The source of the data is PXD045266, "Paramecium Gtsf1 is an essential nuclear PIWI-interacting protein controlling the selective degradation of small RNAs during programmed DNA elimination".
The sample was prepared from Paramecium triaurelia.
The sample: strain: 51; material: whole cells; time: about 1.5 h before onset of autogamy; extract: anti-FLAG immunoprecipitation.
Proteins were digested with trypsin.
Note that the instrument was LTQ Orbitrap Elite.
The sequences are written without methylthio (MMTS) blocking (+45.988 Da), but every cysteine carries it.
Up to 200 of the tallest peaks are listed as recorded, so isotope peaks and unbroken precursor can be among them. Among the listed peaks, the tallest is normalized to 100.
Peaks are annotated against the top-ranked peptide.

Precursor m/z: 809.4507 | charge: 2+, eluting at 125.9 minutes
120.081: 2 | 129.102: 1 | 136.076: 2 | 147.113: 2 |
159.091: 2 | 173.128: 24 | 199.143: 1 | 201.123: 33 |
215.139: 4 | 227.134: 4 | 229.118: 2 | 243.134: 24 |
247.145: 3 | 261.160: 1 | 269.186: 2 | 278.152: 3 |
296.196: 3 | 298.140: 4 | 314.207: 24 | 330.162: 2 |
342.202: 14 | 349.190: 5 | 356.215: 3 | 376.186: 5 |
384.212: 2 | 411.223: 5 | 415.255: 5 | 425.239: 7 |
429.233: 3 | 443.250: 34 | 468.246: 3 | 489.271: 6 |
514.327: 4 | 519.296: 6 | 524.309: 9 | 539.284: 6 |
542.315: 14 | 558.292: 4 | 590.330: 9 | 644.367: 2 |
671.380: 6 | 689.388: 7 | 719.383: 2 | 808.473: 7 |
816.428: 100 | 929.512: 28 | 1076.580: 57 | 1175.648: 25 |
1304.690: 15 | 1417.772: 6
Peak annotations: y1 +K (147.113), y2 +M (278.152), y3 +A (349.190), y5 +GL (519.296), y6 +A (590.330), y8 +PE (816.428), y9 +I (929.512), y10 +F (1076.580), y11 +V (1175.648), y12 +E (1304.690), y13 +L (1417.772), b2 +SI (201.123), b3 +L (314.207), b4 +E (443.250), b5 +V (542.315), b6 +F (689.388), y1-H2O (129.102), b3-H2O (296.196), b4-H2O (425.239), b5-H2O (524.309), b6-H2O (671.380), a2 (173.128), a4 (415.255), a5 (514.327), int. LE-CO (215.139), int. EV (229.118), int. LE (243.134), int. VF (247.145), int. FI (261.160), int. PEA (298.140), int. LEV (342.202), int. ILE (356.215), int. EVF (376.186), int. IPEA (411.223), int. PEAGL (468.246), int. LEVF (489.271), int. PEAGLA (539.284), imm. F (120.081)
Match: SILEVFIPEAGLAMK
Reliability: 99%
Alternative assignments: n/a
Mods: none; Chemical formula: C75H124N16O21S; Explained intensity: 94%; Bonds covered: 11 of 14; Measured neutral mass: 1616.887 Da